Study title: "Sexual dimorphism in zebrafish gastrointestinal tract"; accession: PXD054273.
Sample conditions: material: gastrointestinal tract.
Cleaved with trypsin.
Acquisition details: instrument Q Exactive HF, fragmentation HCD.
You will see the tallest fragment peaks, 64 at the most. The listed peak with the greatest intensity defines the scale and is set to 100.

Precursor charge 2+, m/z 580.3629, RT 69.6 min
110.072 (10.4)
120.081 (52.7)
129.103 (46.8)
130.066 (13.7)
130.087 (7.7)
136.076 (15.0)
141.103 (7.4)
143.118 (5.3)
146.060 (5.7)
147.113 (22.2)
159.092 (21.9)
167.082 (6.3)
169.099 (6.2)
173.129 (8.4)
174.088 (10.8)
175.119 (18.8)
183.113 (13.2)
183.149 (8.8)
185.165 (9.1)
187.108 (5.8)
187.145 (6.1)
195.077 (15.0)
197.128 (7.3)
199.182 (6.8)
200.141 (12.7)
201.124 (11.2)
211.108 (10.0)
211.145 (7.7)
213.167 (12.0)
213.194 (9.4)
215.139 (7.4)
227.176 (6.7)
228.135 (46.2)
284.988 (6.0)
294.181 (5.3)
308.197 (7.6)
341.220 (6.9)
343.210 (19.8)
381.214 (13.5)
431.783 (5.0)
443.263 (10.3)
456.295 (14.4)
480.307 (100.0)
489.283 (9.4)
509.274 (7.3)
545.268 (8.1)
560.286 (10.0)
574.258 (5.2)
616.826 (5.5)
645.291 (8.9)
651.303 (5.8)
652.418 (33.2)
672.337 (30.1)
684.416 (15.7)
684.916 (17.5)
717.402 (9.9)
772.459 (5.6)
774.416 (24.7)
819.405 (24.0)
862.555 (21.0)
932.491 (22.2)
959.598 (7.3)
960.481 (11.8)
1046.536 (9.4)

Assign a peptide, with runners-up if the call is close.
SLPPLPVPALR
Confidence in the match: 99%
Also possible: none

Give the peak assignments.
| m/z | ion |
|---|---|
| 173.129 | a2 |
| 175.119 | y1 |
| 183.113 | b2-H2O |
| 201.124 | b2 |
| 308.197 | int. LPP |
| 431.783 | y8^2 |
| 456.295 | y4 |
| 480.307 | y9^2 |
| 652.418 | y6 |
| 862.555 | y8 |
| 959.598 | y9 |
Looks chimeric with: LNLFYQSFK (2+), giving y1 147.113, b2 228.135, y2 294.181, b3 341.220, y3 381.214, y4 509.274, y5 672.337, y6 819.405, y7 932.491, y8 1046.536